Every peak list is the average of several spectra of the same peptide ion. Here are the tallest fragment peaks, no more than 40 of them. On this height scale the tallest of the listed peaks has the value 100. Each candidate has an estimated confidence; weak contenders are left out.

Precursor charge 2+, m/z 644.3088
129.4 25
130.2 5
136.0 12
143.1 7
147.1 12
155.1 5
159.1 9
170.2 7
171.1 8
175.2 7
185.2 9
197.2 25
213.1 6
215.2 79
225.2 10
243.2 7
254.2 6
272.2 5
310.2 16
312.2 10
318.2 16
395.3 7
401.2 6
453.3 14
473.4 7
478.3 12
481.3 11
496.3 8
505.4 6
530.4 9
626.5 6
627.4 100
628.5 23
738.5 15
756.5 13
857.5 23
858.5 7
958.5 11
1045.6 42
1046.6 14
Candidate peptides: {"EISTTEPGYYK": 0.99}
Monoisotopic mass: 1286.6030 Da
Intensity explained: 62%
Fragment annotation: 147.1 (y1); 215.2 (a2); 225.2 (b2-H2O); 243.2 (b2); 310.2 (y2); 312.2 (b3-H2O); 473.4 (y3); 530.4 (y4); 627.4 (y5); 628.5 (y5 13C); 756.5 (y6); 857.5 (y7); 858.5 (y7 13C); 958.5 (y8); 1045.6 (y9); 1046.6 (y9 13C)

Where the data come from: Species: Zea mays. Which fragmentation method? HCD. Low-resolution MS/MS; allow 0.5 m/z on fragment masses.